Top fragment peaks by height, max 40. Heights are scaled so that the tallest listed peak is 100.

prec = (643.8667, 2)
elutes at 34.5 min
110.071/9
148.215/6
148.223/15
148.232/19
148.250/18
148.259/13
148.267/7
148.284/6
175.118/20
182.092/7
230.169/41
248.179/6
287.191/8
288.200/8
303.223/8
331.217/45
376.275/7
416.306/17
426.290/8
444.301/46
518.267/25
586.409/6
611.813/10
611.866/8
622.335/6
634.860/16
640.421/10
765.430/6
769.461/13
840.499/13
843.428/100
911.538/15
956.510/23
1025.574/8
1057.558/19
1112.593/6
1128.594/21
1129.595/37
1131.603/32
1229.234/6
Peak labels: 175.118 (y1 +R) | 518.267 (y5) | 843.428 (y8 +PVE) | 956.510 (y9 +I) | 331.217 (b1 +[TMT6plex]-T) | 444.301 (b2 +I) | 640.421 (b4 +PV) | 769.461 (b5 +E) | 840.499 (b6 +A) | 911.538 (b7 +A) | 1025.574 (b8 +N) | 426.290 (b2-H2O) | 303.223 (a1) | 416.306 (a2) | 634.860 (p-H2O^2) | 230.169 (whole tag)
Possible peptides:
1. [TMT6plex]-TIPVEAANSR | 0.99
Molecular formula: C52[13C]4H96N15[15N]O18
Monoisotopic mass: 1285.7193 Da
Precursor mass error: -0.4 ppm
Explained intensity: 59%
Backbone bonds with an ion: 8 of 9
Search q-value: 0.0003
From protein: SH3 domain-containing protein (CTTN, A0ABI8AHJ4)
Taxon: Felis catus
Order taken from the database: P3-V4

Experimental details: The sample analysed here came from Felis catus. Experimental condition: material: kidney cortex. Enzyme used for proteolysis: trypsin. Recorded on Orbitrap Fusion Lumos.